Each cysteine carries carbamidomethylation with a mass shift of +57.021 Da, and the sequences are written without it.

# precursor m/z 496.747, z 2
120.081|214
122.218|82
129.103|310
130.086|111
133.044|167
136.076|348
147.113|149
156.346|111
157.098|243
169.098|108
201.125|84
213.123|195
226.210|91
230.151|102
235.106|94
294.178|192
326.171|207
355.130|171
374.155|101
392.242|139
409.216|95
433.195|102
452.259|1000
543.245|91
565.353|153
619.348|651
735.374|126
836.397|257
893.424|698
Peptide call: VGGCPLDFK
How sure: 99%
Runners-up: n/a
Formula: C44H69N11O13S | Monoisotopic mass: 991.4797 Da | Taxon: Aspergillus oryzae | Observed mass: 991.479 Da
Interpreted peaks: 147.113 y1, 294.178 y2, 409.216 y3, 619.348 y5, 836.397 y7, 893.424 y8, 157.098 b2, 374.155 b4, 130.086 y1-NH3, 129.103 a2, 326.171 PLD internal, 120.081 F immonium, 133.044 C(cam) immonium

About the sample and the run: The study covers Lathyrus oleraceus and Aspergillus oryzae RIB40. The sample: material: aqueous extract of colonized pea; time: 7 days; medium: whole yellow pea (solid-state fermentation). Proteins were subjected to digestion with trypsin. Instrument: Orbitrap Exploris 480.